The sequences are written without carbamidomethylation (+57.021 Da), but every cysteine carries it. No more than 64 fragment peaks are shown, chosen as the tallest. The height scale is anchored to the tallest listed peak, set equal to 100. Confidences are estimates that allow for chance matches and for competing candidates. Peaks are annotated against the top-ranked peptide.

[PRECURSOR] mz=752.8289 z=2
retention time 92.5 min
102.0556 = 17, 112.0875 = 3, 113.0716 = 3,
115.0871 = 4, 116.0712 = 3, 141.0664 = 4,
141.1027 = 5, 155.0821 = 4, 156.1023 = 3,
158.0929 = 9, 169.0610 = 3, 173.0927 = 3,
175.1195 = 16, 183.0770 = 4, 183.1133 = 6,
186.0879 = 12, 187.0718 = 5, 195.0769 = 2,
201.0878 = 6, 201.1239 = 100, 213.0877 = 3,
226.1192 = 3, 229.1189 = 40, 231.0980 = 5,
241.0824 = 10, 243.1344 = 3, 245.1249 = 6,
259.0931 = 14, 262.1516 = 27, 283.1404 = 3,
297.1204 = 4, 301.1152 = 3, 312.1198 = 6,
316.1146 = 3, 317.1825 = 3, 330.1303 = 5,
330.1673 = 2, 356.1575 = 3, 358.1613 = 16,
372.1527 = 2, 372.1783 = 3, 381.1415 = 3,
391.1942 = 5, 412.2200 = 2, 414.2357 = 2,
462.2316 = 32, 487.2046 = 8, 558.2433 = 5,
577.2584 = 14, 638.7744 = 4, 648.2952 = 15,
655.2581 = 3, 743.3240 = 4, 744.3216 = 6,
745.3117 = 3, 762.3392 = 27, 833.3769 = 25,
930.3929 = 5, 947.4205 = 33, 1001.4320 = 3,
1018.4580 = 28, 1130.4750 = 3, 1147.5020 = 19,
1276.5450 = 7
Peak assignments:
m/z 175.1195: y1
m/z 262.1516: y2
m/z 391.1942: y3
m/z 462.2316: y4
m/z 577.2584: y5
m/z 648.2952: y6
m/z 762.3392: y7
m/z 833.3769: y8
m/z 947.4205: y9
m/z 1018.4580: y10
m/z 1147.5020: y11
m/z 1276.5450: y12
m/z 638.7744: y12²⁺
m/z 229.1189: b2
m/z 358.1613: b3
m/z 487.2046: b4
m/z 558.2433: b5
m/z 743.3240: b7
m/z 158.0929: y1-NH3
m/z 245.1249: y2-NH3
m/z 745.3117: y7-NH3
m/z 930.3929: y9-NH3
m/z 1001.4320: y10-NH3
m/z 1130.4750: y11-NH3
m/z 655.2581: b6-NH3
m/z 201.1239: a2
m/z 330.1673: a3
m/z 744.3216: prec-NH3²⁺
m/z 173.0927: EA-CO internal
m/z 183.0770: EA-H2O internal
m/z 186.0879: AN internal
m/z 187.0718: AD internal
m/z 201.0878: EA internal
m/z 231.0980: EE-CO internal
m/z 241.0824: EE-H2O internal
m/z 243.1344: LE internal
m/z 259.0931: EE internal
m/z 301.1152: NAD internal
m/z 312.1198: EEA-H2O internal
m/z 316.1146: DAE internal
m/z 330.1303: EEA internal
m/z 372.1527: ANAD internal
m/z 372.1783: LEE internal
m/z 102.0556: imm. E
m/z 112.0875: imm. R-NH3
Possible peptides:
- DLEEANANADAESR, 99%
PTMs: none
Elemental formula: C58H93N19O28
Calculated monoisotopic mass: 1503.6437 Da
Mass error: -0.3 ppm
Bond coverage: 12 of 13
Taxon: Brugia malayi
Measured neutral mass: 1503.643 Da
Order not shown by the fragments: D1-L2

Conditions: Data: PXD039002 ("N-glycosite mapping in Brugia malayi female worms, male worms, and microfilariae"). This one is from Brugia malayi. Experimental condition: material: whole worms; time: adult male; treatment: PNGase F deglycosylation in 18O water; extract: total tryptic peptides (no enrichment). Digested with trypsin. The mass spectrometer used for acquisition was Q Exactive.